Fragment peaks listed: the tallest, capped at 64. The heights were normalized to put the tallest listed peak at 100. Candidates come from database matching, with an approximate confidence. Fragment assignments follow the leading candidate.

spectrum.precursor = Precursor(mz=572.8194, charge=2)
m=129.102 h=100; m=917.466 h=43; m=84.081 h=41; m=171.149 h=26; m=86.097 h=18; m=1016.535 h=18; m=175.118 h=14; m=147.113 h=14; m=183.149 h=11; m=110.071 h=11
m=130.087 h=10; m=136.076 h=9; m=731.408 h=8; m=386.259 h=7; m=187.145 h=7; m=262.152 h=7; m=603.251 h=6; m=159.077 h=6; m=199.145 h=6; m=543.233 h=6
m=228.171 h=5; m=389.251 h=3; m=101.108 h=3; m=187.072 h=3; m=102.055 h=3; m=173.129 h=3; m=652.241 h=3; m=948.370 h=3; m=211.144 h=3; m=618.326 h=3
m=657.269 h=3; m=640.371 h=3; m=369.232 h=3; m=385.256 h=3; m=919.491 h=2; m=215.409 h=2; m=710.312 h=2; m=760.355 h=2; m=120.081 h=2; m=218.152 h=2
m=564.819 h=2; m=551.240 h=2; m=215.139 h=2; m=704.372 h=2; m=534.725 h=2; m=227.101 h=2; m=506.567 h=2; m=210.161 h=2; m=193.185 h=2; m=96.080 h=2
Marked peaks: 175.118 is y1; 389.251 is y3; 618.326 is y5; 731.408 is y6; 917.466 is y8; 1016.535 is y9; 228.171 is b2; 210.161 is b2-H2O; 211.144 is b2-NH3; 101.108 is a1; 84.081 is immonium K-NH3; 86.097 is immonium L/I; 102.055 is immonium E
Rank 1: KVGELNDITR
Match confidence: 0.99
PTMs: none; Elemental formula: C48H85N15O17; Precursor mass error: -0.5 ppm; Bond coverage: 6 of 9; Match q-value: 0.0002; Protein: Uncharacterized protein (A0A7M7TAN9); Residues: 174-183; Species: Nasonia vitripennis; Observed mass: 1143.624 Da; Residues the ladder does not order: G3-E4, N6-D7, I8-T9

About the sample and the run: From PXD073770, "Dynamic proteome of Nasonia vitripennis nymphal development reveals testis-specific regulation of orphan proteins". Sample: Nasonia vitripennis. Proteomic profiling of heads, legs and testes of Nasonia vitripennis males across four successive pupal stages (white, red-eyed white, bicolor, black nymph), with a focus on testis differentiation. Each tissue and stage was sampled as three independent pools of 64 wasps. Proteins were subjected to digestion with trypsin. MS used: Q Exactive HF.